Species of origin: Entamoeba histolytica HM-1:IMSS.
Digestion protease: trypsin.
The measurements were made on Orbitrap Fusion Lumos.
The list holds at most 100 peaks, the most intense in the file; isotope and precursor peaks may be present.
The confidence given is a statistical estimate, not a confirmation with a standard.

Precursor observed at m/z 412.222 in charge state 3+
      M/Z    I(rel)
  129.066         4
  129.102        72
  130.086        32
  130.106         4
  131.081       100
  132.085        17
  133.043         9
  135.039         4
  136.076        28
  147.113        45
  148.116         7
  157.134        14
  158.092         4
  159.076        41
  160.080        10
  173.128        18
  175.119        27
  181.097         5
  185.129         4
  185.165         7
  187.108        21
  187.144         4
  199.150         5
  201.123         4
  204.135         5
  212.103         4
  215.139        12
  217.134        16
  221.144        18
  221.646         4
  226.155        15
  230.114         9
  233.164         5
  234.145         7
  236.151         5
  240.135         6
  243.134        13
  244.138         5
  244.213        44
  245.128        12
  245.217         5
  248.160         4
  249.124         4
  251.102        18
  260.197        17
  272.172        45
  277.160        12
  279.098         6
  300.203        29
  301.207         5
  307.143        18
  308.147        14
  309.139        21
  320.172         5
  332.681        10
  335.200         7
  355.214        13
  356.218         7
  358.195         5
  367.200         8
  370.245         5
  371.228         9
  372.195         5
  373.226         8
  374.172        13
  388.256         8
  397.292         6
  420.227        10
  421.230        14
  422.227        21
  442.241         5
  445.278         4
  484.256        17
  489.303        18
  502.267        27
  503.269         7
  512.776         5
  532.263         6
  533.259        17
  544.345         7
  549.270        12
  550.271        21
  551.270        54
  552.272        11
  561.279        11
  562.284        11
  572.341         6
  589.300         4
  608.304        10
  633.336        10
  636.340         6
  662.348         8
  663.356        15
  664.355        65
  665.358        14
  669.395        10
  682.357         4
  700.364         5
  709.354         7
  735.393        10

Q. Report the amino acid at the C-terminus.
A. Lysine, written K.

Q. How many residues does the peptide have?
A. Length: 10 residues.

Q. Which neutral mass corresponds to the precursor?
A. (m/z − 1.00728) × 3 = 1233.644 Da.

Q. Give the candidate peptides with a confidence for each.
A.
* KPFEPM[Oxidation]TQLK (confidence 99%)

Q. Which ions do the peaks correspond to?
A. y1-H2O 129.102, y1-NH3 130.086, y1-H2O iso1 130.106, y1 147.113, y1 iso1 148.116, b2 226.155, y4-H2O²⁺ 236.151, y2 260.197, y6-CH4SO²⁺ 335.200, b3-H2O 355.214, b3-H2O iso1 356.218, y6-H2O²⁺ 358.195, y6²⁺ 367.200, y3-H2O 370.245, y3-NH3 371.228, b3 373.226, y3 388.256, b4-H2O 484.256, y4 489.303, b4 502.267, b4 iso1 503.269, y5-CH4SO 572.341, y5 636.340, y6-CH4SO 669.395, b6-CH4SO 682.357

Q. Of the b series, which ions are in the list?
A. b2, b3 and b4.

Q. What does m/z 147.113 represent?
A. The ion at m/z 147.113 is y1, corresponding to the last residue (K), charge 1+.